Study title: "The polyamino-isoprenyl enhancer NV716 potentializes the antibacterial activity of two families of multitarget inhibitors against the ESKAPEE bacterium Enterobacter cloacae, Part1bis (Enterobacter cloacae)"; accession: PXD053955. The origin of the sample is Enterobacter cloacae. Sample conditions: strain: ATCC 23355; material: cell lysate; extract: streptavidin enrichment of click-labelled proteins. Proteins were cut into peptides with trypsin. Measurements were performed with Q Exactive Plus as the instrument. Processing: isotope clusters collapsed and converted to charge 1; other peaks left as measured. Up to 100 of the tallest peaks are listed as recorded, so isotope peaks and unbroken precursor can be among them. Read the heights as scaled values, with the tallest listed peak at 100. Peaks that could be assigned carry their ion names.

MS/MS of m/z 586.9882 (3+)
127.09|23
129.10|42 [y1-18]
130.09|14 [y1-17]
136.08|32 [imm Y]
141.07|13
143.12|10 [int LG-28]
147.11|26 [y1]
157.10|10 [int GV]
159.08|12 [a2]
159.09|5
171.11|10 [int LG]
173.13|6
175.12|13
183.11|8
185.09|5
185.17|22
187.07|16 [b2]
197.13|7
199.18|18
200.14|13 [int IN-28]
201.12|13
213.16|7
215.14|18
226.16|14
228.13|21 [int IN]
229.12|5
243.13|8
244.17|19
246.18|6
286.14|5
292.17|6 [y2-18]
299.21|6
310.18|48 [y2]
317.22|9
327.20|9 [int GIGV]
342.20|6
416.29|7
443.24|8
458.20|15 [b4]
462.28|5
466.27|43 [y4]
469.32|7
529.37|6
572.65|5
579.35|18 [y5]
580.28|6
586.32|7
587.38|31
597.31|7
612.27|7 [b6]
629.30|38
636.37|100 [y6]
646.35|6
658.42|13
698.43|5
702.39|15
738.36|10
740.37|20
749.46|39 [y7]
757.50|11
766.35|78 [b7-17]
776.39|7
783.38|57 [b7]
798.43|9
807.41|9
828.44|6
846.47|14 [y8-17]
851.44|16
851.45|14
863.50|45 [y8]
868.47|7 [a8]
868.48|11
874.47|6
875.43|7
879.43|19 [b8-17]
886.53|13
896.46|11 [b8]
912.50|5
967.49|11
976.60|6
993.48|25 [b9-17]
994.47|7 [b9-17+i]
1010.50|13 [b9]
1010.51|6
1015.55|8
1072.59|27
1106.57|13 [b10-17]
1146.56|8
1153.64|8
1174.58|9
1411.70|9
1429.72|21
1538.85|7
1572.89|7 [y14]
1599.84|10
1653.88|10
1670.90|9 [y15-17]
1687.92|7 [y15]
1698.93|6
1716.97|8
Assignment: ADDRPGK[Carbamyl]INLGIGVYK
How sure: 0.90
Also possible: none
Share of listed intensity explained: 53% | Bond coverage: 12 of 15 | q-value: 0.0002 | Neutral mass: 1757.943 Da | Order taken from the database: D3-R4, P5-G6, G13-V14